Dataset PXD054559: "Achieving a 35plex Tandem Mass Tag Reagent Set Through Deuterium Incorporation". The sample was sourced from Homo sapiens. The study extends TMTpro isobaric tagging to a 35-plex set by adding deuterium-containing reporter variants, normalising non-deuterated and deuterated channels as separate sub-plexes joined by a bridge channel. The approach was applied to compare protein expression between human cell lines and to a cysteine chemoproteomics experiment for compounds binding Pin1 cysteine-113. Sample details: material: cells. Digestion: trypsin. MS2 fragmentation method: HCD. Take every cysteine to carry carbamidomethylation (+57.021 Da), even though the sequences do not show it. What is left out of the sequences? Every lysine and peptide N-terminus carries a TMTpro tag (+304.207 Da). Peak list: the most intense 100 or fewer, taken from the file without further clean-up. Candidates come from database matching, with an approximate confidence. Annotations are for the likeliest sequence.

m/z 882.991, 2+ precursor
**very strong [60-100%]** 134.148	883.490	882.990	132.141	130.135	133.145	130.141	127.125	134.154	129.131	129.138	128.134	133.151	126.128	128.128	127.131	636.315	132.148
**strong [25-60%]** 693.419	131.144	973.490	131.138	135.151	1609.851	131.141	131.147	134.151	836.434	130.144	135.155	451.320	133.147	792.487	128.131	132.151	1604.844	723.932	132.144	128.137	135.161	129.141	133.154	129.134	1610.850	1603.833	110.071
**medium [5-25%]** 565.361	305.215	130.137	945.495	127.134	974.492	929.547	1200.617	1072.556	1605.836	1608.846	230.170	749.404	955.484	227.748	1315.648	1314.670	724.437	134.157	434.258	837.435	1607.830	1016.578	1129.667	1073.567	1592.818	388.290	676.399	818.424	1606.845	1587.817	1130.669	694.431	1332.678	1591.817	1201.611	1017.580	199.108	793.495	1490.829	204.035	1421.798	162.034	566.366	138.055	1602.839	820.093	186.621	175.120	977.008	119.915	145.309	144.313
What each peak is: 451.320 is y1 | 565.361 is y2 | 693.419 is y3 | 792.487 is y4 | 929.547 is y5 | 1016.578 is y6 | 1129.667 is y7 | 434.258 is b1 | 636.315 is b3 | 749.404 is b4 | 836.434 is b5 | 973.490 is b6 | 1072.556 is b7 | 1200.617 is b8 | 1314.670 is b9 | 676.399 is y3-NH3 | 818.424 is b5-H2O | 955.484 is b6-H2O | 945.495 is a6 | 882.990 is prec++ | 110.071 is H immonium | 305.215 is whole tag | 126.128 is reporter | 127.125 is reporter | 127.131 is reporter | 127.134 is reporter | 128.128 is reporter | 128.131 is reporter | 128.134 is reporter | 128.137 is reporter | 129.131 is reporter | 129.134 is reporter | 129.138 is reporter | 129.141 is reporter | 130.135 is reporter | 130.137 is reporter | 130.141 is reporter | 130.144 is reporter | 131.138 is reporter | 131.141 is reporter | 131.144 is reporter | 131.147 is reporter | 132.141 is reporter | 132.144 is reporter | 132.148 is reporter | 132.151 is reporter | 133.145 is reporter | 133.147 is reporter | 133.151 is reporter | 133.154 is reporter | 134.148 is reporter | 134.151 is reporter | 134.154 is reporter | 134.157 is reporter | 135.151 is reporter | 135.155 is reporter | 135.161 is reporter | 566.366 is y2 isotope | 793.495 is y4 isotope | 837.435 is b5 isotope | 883.490 is prec++ isotope | 974.492 is b6 isotope | 1017.580 is y6 isotope | 1073.567 is b7 isotope | 1130.669 is y7 isotope | 1201.611 is b8 isotope
Sequence: ESDLSHVQNK 0.99
Organism: Homo sapiens
Observed mass: 1763.967 Da
Order not fixed by the main ion series: S2-D3